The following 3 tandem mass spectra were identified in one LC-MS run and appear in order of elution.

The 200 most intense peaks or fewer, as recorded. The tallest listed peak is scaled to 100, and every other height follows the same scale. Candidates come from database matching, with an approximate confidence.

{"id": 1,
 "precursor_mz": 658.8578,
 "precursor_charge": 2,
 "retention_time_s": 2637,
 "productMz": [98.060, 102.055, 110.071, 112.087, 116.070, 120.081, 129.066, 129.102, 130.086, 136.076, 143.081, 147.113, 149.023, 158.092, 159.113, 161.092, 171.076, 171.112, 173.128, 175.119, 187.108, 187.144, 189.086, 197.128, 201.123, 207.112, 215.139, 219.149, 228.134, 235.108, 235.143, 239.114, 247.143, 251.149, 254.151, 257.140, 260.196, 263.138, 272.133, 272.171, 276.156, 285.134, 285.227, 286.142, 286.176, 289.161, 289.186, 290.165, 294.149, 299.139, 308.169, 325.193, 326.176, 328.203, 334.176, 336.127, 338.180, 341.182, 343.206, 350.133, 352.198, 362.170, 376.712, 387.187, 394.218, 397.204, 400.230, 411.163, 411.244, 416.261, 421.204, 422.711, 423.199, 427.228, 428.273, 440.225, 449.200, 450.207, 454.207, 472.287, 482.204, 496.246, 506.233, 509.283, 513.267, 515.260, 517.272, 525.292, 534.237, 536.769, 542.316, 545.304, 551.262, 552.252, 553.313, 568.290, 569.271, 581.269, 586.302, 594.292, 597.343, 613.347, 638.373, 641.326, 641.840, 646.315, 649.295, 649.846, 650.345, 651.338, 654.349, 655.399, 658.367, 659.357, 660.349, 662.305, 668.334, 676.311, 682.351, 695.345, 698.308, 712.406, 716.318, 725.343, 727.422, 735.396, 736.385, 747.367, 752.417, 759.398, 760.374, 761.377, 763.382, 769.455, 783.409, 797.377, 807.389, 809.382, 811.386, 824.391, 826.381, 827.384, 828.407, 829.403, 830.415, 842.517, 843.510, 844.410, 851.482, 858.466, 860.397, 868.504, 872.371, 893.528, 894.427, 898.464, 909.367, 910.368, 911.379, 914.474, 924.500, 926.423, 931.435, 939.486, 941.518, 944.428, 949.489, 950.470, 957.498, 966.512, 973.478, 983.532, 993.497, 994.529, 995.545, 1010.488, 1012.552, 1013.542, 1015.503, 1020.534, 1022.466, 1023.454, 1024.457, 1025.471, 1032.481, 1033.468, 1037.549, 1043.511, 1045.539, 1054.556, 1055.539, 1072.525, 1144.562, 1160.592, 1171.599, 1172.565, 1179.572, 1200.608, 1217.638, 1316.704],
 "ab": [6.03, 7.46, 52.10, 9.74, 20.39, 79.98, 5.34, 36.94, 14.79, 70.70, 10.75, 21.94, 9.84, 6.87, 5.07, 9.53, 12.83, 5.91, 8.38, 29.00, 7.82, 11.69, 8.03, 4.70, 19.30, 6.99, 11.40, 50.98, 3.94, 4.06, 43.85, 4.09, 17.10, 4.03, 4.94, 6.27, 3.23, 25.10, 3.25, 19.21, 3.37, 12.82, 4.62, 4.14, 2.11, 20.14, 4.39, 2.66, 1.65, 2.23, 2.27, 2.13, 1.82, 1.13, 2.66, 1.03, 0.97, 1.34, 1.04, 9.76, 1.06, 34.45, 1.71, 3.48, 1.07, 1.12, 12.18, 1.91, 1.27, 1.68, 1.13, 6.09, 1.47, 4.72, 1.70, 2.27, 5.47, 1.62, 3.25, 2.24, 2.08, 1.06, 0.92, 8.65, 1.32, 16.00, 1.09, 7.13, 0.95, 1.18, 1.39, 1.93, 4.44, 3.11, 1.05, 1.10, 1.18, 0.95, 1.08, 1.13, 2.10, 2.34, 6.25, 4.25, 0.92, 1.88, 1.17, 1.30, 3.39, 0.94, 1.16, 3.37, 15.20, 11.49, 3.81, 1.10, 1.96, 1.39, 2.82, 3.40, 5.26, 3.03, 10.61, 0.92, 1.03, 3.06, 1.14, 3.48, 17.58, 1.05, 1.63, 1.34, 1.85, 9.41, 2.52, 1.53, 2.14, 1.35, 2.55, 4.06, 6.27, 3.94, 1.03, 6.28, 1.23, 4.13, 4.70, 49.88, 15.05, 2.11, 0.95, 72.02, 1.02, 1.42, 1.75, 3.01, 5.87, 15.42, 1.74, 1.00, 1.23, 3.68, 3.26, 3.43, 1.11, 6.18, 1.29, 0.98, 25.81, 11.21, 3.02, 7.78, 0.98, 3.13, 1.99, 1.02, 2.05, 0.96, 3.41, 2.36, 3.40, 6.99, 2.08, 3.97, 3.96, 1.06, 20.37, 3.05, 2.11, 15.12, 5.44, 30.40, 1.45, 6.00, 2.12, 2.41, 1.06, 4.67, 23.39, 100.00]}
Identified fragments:
y1 +R 175.119
y2 +P 272.171
y3 +R 428.273
y4 +N 542.316
y5 +L 655.399
y5++ 328.203
y7 +VN 868.504
y8 +D 983.532
y9 +A 1054.556
y10 +Y 1217.638
b2 +VY 263.138
b3 +A 334.176
b4 +D 449.200
b6 +VN 662.305
b9 +LNR 1045.539
y1-NH3 158.092
y3-NH3 411.244
y4-NH3 525.292
y5-NH3 638.373
y6-NH3 752.417
y6-NH3++ 376.712
y7-NH3 851.482
y8-NH3 966.512
y9-NH3 1037.549
y10-NH3 1200.608
a2 235.143
a4 421.204
prec-H2O++ 649.846
prec-NH3++ 650.345
prec 1316.704
internal YAD 350.133
immonium R-NH3 112.087
immonium Y 136.076
b4 M+1 450.207
First choice: VYADVNLNRPR
Match probability: 0.99
Source protein: non-specific serine/threonine protein kinase (G4VR11)
Precursor neutral mass: 1315.701 Da
Probable second peptide in the scan: FVDLPARDEEK, charge 2, m/z 659.84; its peaks: y1 147.113, b2 247.143, y2 276.156, b3 362.170, y7 844.410, b8 914.474, y8 957.498, b9 1043.511, y9 1072.525, y10 1171.599

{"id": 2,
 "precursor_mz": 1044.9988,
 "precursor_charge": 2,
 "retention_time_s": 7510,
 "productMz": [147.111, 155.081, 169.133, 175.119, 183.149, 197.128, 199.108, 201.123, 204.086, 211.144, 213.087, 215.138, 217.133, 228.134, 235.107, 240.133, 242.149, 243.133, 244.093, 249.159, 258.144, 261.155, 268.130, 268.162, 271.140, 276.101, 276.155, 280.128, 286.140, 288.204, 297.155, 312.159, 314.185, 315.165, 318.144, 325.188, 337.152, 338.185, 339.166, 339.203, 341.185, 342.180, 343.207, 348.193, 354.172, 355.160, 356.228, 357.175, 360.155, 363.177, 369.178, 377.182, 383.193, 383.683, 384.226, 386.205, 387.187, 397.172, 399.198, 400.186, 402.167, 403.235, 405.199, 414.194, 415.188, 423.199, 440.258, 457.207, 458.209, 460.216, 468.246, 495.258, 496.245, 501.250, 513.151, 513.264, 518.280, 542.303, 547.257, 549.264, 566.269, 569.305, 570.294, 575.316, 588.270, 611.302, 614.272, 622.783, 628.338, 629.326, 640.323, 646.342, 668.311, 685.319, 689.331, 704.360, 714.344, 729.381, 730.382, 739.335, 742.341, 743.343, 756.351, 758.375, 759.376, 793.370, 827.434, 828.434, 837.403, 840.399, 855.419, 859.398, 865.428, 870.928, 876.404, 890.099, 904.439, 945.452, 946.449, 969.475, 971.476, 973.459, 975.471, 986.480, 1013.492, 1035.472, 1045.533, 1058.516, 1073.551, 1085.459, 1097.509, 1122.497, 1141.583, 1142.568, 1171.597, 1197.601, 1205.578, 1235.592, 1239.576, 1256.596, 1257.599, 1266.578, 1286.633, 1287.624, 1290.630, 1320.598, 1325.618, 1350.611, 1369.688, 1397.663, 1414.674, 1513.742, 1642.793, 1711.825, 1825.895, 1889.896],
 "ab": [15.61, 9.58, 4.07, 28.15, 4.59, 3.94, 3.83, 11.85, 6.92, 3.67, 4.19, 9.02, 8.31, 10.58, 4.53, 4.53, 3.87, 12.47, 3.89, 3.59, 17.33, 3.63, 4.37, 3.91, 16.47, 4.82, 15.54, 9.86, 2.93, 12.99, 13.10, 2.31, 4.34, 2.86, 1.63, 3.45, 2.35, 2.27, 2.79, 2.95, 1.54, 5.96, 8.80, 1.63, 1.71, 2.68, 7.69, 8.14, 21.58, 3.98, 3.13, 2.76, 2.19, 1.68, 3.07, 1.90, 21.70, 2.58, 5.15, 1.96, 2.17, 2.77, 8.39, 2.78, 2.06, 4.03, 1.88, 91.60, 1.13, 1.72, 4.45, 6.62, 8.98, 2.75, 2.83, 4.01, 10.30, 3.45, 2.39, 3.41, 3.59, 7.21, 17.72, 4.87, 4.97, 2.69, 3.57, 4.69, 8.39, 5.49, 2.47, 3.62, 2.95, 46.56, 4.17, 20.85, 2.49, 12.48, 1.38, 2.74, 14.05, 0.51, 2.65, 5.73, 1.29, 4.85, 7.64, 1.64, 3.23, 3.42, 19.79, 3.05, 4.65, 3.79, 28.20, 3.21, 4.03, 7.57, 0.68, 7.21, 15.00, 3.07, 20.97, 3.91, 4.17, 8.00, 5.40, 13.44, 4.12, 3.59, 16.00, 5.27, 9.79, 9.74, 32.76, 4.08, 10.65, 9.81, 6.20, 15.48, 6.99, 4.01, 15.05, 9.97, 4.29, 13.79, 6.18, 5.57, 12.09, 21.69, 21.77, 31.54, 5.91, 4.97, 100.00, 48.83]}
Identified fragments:
y1 +K 147.111
y2 +E 276.155
y3 +E 405.199
y4 +L 518.280
y5 +Q 646.342
y6 +M(+15.99) 793.370
y8 +NQ 1035.472
y10 +GL 1205.578
y11 +D 1320.598
y16 1889.896
y16++ 945.452
b3 +QAP 297.155
y2-H2O 258.144
y3-H2O 387.187
y4-NH3 501.250
y5-H2O 628.338
y5-NH3 629.326
y6-CH4SO 729.381
y8-CH4SO 971.476
y9-NH3++ 566.269
y10-CH4SO 1141.583
y12-CH4SO 1369.688
y16-CH4SO 1825.895
b3-NH3 280.128
b4-NH3 377.182
y6-CH4SO M+1 730.382
First choice: QAPPFDIDGLNQM(+15.99)QLEEK
Match probability: 0.99
Precursor neutral mass: 2087.983 Da

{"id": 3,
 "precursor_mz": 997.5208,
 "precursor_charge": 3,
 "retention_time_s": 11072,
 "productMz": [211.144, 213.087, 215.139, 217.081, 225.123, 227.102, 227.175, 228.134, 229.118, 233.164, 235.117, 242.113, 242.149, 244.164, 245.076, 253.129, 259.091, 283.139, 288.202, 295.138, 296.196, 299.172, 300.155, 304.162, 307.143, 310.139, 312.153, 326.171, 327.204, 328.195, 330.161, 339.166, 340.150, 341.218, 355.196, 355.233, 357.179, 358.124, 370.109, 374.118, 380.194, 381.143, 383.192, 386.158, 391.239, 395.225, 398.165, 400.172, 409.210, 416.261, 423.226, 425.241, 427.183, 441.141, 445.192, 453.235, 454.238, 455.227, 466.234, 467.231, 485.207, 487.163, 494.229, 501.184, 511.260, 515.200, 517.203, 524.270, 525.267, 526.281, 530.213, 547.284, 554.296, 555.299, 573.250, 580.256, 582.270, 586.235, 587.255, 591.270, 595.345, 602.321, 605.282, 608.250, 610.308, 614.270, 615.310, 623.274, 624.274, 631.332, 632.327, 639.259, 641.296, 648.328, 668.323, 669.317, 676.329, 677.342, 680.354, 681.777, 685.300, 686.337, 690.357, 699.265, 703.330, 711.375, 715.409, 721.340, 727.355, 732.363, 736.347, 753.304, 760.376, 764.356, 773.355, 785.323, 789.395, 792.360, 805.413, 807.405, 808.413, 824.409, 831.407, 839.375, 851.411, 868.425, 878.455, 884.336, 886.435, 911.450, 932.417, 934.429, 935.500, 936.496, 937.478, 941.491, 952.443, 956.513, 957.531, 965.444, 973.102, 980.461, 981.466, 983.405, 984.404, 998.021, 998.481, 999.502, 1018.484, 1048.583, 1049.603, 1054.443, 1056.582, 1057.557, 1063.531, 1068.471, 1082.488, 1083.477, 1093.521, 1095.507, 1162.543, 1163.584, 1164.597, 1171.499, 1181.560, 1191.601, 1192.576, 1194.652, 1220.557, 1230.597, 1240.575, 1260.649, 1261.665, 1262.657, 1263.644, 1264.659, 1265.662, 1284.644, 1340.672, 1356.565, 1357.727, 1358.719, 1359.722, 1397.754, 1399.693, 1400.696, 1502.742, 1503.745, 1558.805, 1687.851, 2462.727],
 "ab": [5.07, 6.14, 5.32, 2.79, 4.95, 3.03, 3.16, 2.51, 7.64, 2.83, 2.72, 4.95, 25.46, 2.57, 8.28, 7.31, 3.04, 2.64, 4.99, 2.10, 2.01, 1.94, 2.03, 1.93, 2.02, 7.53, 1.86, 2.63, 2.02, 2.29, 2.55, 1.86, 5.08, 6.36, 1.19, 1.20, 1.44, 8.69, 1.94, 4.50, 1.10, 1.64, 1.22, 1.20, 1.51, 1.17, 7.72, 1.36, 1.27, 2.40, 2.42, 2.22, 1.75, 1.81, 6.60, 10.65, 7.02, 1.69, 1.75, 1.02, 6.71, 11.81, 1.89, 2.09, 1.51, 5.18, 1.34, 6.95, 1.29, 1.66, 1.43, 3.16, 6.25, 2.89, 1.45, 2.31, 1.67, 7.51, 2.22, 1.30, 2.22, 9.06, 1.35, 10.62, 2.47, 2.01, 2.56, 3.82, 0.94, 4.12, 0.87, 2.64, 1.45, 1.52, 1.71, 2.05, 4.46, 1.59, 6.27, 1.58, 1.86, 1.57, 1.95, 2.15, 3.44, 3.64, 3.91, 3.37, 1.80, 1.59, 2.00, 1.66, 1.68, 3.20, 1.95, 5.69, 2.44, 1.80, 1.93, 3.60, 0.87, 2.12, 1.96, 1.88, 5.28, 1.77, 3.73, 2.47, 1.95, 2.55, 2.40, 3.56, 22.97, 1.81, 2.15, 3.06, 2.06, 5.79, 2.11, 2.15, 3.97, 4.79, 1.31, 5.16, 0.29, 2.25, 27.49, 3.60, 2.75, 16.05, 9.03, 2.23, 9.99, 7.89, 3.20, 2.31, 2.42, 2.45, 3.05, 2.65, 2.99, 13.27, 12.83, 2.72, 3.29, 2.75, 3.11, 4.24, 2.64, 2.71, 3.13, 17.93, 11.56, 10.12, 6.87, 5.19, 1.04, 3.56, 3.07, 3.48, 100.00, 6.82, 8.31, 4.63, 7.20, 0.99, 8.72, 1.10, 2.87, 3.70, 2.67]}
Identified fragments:
y3 +LQR 416.261
y5 +GE 602.321
y6 +L 715.409
y7 +Y 878.455
y8 +G 935.500
y9 +I 1048.583
y10 +D 1163.584
y11 +P 1260.649
y12 +P 1357.727
b2 +LQ 242.149
b3 +V 341.218
b10 1191.601
y12-NH3 1340.672
b2-NH3 225.123
b13-H2O 1502.742
b25-H2O++ 1399.693
internal LGE 300.155
internal PPD 310.139
internal PDI 326.171
internal HLE 380.194
internal PDIG 383.192
internal LPPD 423.226
y8 M+1 936.496
b13-H2O M+1 1503.745
First choice: LQVLDLEENHLESLPPDIGYLGELQR
Match probability: 0.90
Source protein: Putative shoc2 (A0A3Q0KLI8)
Precursor neutral mass: 2989.541 Da

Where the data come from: Species: Schistosoma mansoni. Sample conditions: material: male posterior third (back end); time: adult, 45 days after mouse infection; sex: male. Proteolysis was carried out with trypsin.